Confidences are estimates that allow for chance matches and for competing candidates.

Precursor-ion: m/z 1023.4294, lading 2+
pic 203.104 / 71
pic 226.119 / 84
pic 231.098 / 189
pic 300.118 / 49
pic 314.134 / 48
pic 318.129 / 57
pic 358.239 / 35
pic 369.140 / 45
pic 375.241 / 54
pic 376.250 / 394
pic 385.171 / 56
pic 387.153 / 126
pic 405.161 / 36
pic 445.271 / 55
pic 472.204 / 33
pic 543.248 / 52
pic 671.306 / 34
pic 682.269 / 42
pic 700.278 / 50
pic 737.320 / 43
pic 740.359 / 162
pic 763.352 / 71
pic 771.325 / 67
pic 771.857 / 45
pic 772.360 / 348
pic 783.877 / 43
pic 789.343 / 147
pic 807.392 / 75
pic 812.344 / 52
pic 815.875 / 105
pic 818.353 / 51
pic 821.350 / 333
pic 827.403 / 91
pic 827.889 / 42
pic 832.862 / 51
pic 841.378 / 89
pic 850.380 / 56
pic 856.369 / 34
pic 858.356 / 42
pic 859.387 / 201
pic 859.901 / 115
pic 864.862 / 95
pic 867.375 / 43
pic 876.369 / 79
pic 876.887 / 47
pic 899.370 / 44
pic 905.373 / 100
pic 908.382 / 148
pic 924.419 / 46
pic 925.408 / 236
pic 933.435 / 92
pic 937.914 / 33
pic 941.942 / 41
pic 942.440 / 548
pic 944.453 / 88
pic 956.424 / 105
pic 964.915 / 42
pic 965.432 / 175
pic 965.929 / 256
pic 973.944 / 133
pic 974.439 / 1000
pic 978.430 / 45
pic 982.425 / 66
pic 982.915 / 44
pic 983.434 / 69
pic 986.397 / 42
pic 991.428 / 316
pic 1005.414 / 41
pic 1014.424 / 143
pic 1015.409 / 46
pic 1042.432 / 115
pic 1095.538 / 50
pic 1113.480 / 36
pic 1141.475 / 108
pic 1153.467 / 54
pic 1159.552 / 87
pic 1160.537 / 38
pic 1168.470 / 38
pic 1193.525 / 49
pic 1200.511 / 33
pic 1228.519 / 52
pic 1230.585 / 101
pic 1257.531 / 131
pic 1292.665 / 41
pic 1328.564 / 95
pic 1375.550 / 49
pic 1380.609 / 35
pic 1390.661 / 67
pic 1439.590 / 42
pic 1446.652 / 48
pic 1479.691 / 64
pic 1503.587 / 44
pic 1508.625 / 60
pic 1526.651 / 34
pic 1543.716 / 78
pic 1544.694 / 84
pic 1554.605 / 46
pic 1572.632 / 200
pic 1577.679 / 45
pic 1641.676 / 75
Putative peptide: TESSPSEASQHSM(+15.99)QS(+79.97)PQK(+4.03) - very strong
Elemental formula: C77H121[2H]4N24O37PS | Calculated mass: 2044.8347 Da | Explained intensity: 65% | Protein: Sex comb on midleg-like protein 2 (SCML2, Q9UQR0) | Species: Homo sapiens
Interpreted peaks: 203.104 is a2, 226.119 is internal-PQ, 231.098 is b2, 300.118 is b3-H2O, 314.134 is internal-PSE, 318.129 is b3, 358.239 is y3-H2O, 376.250 is y3, 385.171 is internal-PSEA, 387.153 is b4-H2O, 405.161 is b4, 445.271 is y4-H3PO4, 472.204 is internal-PSEAS, 543.248 is y4, 671.306 is y5, 700.278 is b7-H2O, 771.325 is b8-H2O, 772.360 is y14-H3PO4^2, 789.343 is y14-CH4SO^2, 807.392 is y7-H3PO4, 812.344 is y14-H2O^2, 815.875 is y15-H3PO4^2, 818.353 is y6, 821.350 is y14^2, 832.862 is y15-CH4SO^2, 841.378 is y7-CH4SO, 858.356 is b9-H2O, 859.387 is y16-H3PO4^2, 864.862 is y15^2, 876.369 is b9, 899.370 is b17-H3PO4^2, 905.373 is y7, 908.382 is y16^2, 944.453 is y8-H3PO4, 974.439 is precursor-H3PO4^2, 978.430 is y8-CH4SO, 986.397 is b10-H2O, 991.428 is precursor-CH4SO^2, 1014.424 is precursor-H2O^2, 1042.432 is y8, 1113.480 is a11, 1141.475 is b11, 1153.467 is y9-NH3, 1159.552 is y10-H3PO4, 1193.525 is y10-CH4SO, 1200.511 is a12, 1228.519 is b12, 1230.585 is y11-H3PO4, 1257.531 is y10, 1328.564 is y11, 1375.550 is b13, 1439.590 is y12-H2O, 1446.652 is y13-H3PO4, 1503.587 is b14, 1543.716 is y14-H3PO4, 1572.632 is b15-H3PO4, 1641.676 is y14

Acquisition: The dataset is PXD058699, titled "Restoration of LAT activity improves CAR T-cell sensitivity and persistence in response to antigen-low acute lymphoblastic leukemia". The sample originates from Homo sapiens. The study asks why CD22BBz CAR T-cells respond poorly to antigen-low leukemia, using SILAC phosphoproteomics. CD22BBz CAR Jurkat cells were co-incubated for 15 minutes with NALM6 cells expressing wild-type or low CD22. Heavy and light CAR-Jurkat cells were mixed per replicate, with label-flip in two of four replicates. Recorded for this sample: strain: Jurkat (CD22BBz CAR clone) co-incubated with NALM6; material: cells; time: 15 min co-incubation; extract: phosphopeptides (TiO2 and Fe-NTA enrichment); fraction: high pH fraction 11. Protein digestion was performed with trypsin. The spectra come from Q Exactive HF-X, and fragmentation was by HCD.